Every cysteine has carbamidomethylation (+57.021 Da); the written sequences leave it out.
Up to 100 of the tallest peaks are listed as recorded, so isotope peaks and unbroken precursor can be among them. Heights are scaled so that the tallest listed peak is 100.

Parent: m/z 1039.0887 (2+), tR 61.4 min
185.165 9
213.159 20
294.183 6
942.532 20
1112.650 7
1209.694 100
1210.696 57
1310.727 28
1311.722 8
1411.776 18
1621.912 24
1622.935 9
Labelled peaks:
942.532,y9
1112.650,y11 +AV
1209.694,y12 +P
1310.727,y13 +T
1411.776,y14 +T
1621.912,y16 +PL
213.159,b2 +LV
185.165,a2
1210.696,y12 iso1
1311.722,y13 iso1
Peptide matches:
1. LVAGDPLTTPAVVAEVQAVAR (fairly high)
Modifications: none | Monoisotopic mass: 2076.1579 Da | Precursor mass error: +2.4 ppm | Matched intensity: 95% | Bonds covered: 7 of 20 | Protein: uroporphyrinogen-III C-methyltransferase (RAM_02475, A0A9R0NQX2) | Position in protein: 85-105 | Species: Amycolatopsis mediterranei | Neutral mass: 2076.163 Da

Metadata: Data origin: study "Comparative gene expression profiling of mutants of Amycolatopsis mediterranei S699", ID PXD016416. Biological source: Amycolatopsis mediterranei S699. The sample: material: cells. Proteins were subjected to digestion with trypsin. What were the spectra measured on? Q Exactive.